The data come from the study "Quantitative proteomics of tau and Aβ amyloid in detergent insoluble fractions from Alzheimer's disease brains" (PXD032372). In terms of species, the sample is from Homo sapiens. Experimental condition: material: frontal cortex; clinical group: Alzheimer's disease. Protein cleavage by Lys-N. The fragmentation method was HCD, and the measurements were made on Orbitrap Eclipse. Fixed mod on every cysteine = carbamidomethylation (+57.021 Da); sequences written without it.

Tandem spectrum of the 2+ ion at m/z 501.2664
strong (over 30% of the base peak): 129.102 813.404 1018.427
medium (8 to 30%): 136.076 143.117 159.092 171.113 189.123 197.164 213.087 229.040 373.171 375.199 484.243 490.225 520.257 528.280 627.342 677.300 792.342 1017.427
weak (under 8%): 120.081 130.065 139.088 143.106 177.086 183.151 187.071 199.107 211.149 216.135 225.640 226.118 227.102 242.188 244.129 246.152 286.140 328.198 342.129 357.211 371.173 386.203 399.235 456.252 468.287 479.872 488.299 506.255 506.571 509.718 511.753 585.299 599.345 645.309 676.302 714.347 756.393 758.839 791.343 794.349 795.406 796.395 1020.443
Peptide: KAQAEVEGLG (confident)
Modifications: none
Molecular formula: C42H72N12O16
Mass error: -0.7 ppm
Intensity explained: 26%
Bonds covered: 6 of 9
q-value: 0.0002
Protein match: Plectin (PLEC, Q15149)
Taxon: Homo sapiens
What each peak is:
ion	m/z
y2	189.12
b3	328.20
b4	399.24
b5	528.28
b6	627.34
b7	756.39
b8	813.40
y2-H2O	171.11
y5-H2O	456.25
y6-H2O	585.30
b8-H2O	795.41
b8-NH3	796.40
int. VEG	286.14
Likely also present: KIKDPDASKPEDWDERA/4 at m/z 500.75, with b2 242.19, y3 375.20, y4 490.23, y5 676.30, y8 1017.43